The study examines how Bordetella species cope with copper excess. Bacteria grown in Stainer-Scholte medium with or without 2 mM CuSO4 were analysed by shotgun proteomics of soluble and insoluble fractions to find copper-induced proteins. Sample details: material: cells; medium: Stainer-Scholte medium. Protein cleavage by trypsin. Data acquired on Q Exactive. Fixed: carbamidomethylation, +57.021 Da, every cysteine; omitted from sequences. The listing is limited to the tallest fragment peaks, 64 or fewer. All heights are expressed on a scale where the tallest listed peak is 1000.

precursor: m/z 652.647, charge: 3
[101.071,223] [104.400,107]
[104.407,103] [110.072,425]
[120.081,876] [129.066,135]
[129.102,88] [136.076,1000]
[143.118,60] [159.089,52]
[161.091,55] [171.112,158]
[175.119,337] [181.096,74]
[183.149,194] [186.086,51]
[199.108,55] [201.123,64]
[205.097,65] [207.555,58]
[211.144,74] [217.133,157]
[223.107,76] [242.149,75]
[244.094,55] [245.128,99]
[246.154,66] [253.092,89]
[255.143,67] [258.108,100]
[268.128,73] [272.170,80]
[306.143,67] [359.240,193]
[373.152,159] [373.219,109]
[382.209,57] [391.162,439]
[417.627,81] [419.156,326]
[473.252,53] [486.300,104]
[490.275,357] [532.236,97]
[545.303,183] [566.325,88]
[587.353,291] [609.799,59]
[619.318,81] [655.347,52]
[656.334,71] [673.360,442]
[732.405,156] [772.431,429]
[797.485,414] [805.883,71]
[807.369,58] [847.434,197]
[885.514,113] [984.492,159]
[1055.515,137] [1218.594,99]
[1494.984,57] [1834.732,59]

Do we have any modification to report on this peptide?
No, there is none to report.

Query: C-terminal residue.
The residue is arginine (R).

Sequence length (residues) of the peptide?
Residue count: 17.

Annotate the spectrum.
y1 +R	175.119
y4 +PAF	490.275
y5 +E	619.318
y6 +L	732.405
y7 +D	847.434
y8 +H	984.492
y9 +A	1055.515
y10 +Y	1218.594
y10^2+	609.799
y14^2+	805.883
b2 +FP	245.128
y4-NH3	473.252
a2	217.133
internal PT-CO	171.112
internal PT-H2O	181.096
internal PT	199.108
internal HD	253.092
internal SFA	306.143
imm H	110.072
imm F	120.081
imm Y	136.076

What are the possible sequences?
* FPTSSFAYAHDLEPAFR (confident, 99%)

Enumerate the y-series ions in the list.
y1, y4, y5, y6, y7, y8, y9, y10 and y14.

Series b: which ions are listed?
b2.

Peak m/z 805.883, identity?
For m/z 805.883, the assignment is y14^2+: the last 14 residues (SSFAYAHDLEPAFR), charge 2+.

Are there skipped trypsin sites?
Zero.